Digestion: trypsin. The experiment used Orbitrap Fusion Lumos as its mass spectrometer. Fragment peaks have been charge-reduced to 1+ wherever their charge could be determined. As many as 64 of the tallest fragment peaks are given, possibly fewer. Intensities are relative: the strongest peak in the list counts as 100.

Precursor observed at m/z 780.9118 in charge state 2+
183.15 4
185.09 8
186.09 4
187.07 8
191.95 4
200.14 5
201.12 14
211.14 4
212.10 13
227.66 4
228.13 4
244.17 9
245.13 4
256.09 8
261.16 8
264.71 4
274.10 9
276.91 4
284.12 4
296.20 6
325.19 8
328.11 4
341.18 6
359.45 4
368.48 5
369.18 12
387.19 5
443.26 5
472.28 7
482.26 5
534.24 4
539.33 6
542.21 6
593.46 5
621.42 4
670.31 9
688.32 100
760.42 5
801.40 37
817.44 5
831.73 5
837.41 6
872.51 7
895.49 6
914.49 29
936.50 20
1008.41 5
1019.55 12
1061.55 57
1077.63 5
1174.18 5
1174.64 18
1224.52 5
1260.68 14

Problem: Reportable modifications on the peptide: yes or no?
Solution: Nope.

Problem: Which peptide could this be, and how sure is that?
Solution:
1. GESLLFLLPGEEEK 0.99

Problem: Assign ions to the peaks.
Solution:
183.15: int. LP-CO
187.07: b2
201.12: int. SL
211.14: int. LP
256.09: b3-H2O
261.16: int. LF
274.10: b3
284.12: int. PGE
369.18: b4-H2O
387.19: b4
482.26: b5-H2O
534.24: y4
542.21: int. PGEEE
670.31: y6-H2O
688.32: y6
760.42: b7
801.40: y7
914.49: y8
1061.55: y9
1174.64: y10

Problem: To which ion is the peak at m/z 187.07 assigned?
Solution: m/z 187.07 is assigned as b2, that is, the first 2 residues (GE), charge 1+.

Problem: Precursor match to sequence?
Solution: Referenced to the computed m/z of 780.9114, the error is +0.5 ppm.

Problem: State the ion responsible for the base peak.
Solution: The m/z 688.32 peak is y6, meaning the last 6 residues (PGEEEK), charge 1+.

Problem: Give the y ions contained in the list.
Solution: y4, y6, y7, y8, y9 and y10.